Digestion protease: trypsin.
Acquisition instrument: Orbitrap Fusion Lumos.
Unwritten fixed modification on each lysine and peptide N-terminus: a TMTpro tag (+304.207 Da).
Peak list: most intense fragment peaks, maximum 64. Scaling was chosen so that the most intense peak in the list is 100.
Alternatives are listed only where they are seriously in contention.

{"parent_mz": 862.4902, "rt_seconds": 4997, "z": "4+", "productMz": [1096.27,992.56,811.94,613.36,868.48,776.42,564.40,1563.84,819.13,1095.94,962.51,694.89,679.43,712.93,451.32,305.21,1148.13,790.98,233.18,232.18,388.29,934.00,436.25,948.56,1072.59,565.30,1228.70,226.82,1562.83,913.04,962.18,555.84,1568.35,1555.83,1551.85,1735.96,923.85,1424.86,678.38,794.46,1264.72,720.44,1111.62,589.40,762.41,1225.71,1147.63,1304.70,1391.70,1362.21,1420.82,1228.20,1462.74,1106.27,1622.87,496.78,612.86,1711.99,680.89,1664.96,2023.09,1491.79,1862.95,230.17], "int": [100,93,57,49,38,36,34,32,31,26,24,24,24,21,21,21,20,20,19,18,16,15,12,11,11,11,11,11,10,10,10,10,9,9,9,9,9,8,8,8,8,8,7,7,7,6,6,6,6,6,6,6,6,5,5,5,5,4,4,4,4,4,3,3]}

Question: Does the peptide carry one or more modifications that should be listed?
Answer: Nope.

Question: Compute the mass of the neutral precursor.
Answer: 3445.932 Da. Working: subtract the proton mass 1.00728 from the m/z, then multiply by 4.

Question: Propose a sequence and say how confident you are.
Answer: MELKDYYAIMGVKPTDDLK - firm

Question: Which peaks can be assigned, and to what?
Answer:
305.21 cleaved tag
436.25 b1
451.32 y1
496.78 y6²⁺
555.84 b4²⁺
564.40 y2
565.30 b2
589.40 internal GVK
613.36 b5²⁺
678.38 b3
679.43 y3
694.89 b6²⁺
712.93 y7²⁺
720.44 internal MGVK
776.42 b7²⁺
790.98 y9²⁺
794.46 y4
811.94 b8²⁺
819.13 b13³⁺
868.48 b9²⁺
913.04 y11²⁺
934.00 b10²⁺
948.56 y12²⁺
962.51 b11²⁺
992.56 y6
1111.62 y14²⁺
1225.71 b5
1228.20 b13²⁺
1228.70 b13²⁺+i
1424.86 y7
1551.85 b7
1622.87 b8
1711.99 y10
1735.96 b9
2023.09 b12

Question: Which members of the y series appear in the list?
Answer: y1, y2, y3, y4, y6, y7, y9, y10, y11, y12 and y14.

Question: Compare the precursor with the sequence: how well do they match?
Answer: The deviation from the calculated m/z of 862.4910 is -0.9 ppm.

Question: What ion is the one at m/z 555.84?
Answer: You are looking at b4²⁺ at m/z 555.84, which corresponds to the first 4 residues (MELK), charge 2+.